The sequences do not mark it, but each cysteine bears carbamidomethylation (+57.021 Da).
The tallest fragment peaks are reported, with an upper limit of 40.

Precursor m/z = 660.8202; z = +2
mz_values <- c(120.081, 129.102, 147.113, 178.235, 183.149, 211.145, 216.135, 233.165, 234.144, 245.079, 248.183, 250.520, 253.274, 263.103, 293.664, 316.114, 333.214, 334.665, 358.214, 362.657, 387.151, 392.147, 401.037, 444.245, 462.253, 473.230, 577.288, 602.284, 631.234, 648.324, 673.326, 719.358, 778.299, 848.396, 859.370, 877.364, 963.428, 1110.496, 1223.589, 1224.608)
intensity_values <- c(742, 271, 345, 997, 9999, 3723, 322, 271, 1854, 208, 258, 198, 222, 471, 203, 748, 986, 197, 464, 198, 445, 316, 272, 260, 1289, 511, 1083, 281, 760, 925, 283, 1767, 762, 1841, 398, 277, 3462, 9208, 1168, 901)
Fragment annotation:
| m/z | ion |
|---|---|
| 147.11 | y(1) |
| 234.14 | y(2) |
| 333.21 | y(3) |
| 462.25 | y(4) |
| 577.29 | y(5) |
| 648.32 | y(6) |
| 719.36 | y(7) |
| 848.40 | y(8) |
| 963.43 | y(9) |
| 1110.50 | y(10) |
| 1223.59 | y(11) |
| 211.15 | b(2) |
| 358.21 | b(3) |
| 602.28 | b(5) |
| 673.33 | b(6) |
| 859.37 | b(8) |
| 129.10 | y(1)-H2O |
| 216.14 | y(2)-H2O |
| 444.25 | y(4)-H2O |
| 183.15 | a(2) |
| 245.08 | internal DE |
| 263.10 | internal FD |
| 316.11 | internal DEA |
| 387.15 | internal DEAA |
| 392.15 | internal FDE |
| 120.08 | Imm-F |
Leading candidate: PIFDEAADEVSK
Certainty: 0.99
Could also be: none
Theoretical neutral mass: 1319.6245 Da
Matched intensity: 88%
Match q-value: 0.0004
Protein match: Endoplasmic reticulum resident protein 44 isoform X2 (LOC113504396, A0A7E5WP10)
Residues: 166-177
Species: Trichoplusia ni
Termini: one end was not made by the enzyme
Stretches of unproven order: none

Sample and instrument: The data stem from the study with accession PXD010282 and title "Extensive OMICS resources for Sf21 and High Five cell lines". Species in the dataset: Spodoptera frugiperda and Trichoplusia ni. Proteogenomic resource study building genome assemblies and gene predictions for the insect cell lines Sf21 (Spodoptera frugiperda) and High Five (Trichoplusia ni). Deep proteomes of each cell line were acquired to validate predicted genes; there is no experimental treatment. Conditions of this sample: strain: High Five; material: cells; extract: tryptic peptides, high pH reversed-phase prefractionated; method: MaxQuant Andromeda peak list, HCD FTMS. Digestion: trypsin. Peaks come from MaxQuant's processed lists, in which most multiply charged fragments are given as 1+.